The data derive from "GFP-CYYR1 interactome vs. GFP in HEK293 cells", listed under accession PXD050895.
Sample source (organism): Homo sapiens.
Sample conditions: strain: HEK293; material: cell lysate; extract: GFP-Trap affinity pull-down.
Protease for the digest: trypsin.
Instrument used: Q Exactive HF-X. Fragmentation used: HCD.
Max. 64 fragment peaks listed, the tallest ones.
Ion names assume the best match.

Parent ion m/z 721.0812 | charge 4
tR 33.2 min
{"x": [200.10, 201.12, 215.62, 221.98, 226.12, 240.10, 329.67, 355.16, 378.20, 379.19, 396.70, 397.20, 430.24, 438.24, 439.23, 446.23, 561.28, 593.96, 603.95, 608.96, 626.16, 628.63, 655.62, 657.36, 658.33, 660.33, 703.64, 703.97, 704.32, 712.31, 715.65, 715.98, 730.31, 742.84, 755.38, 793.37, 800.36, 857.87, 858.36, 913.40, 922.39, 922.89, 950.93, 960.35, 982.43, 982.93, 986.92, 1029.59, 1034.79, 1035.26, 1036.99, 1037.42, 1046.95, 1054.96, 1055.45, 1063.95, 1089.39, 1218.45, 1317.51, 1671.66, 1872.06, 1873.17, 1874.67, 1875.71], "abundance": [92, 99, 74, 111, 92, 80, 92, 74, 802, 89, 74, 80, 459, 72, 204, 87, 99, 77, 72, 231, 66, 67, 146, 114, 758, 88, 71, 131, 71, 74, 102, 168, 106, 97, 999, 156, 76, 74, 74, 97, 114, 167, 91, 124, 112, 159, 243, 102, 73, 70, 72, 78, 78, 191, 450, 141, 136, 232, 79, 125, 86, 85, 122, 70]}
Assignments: 215.62 (y4++), 226.12 (internal PQ), 240.10 (b2-NH3), 329.67 (y6++), 355.16 (internal PQE), 378.20 (y7++), 396.70 (b7-H2O++), 397.20 (b7-NH3++), 430.24 (y4), 438.24 (b4-H2O), 439.23 (b4-NH3), 446.23 (b8-H2O++), 561.28 (y5), 658.33 (y6), 712.31 (internal PQEVEE), 742.84 (y15++), 755.38 (y7), 793.37 (b7-NH3), 800.36 (y16++), 857.87 (y17++), 913.40 (y18-H2O++), 922.39 (y18++), 922.89 (y18++ iso1), 982.43 (y9-NH3), 986.92 (y19++), 1054.96 (b20-H2O++), 1055.45 (b20-NH3++), 1063.95 (b20++)
Peptide: QQKAPQEVEEDDGRSGAGEDPPMPASR - strong
Modifications: none
Monoisotopic mass: 2880.2944 Da
Mass error: +0.4 ppm
Share of listed intensity explained: 62%
Protein match: Transforming acidic coiled-coil-containing protein 3 (TACC3, Q9Y6A5)
Residues: 374-400
Precursor neutral mass: 2880.296 Da
Stretches of unproven order: Q1-V8, G13-D20, P24-R27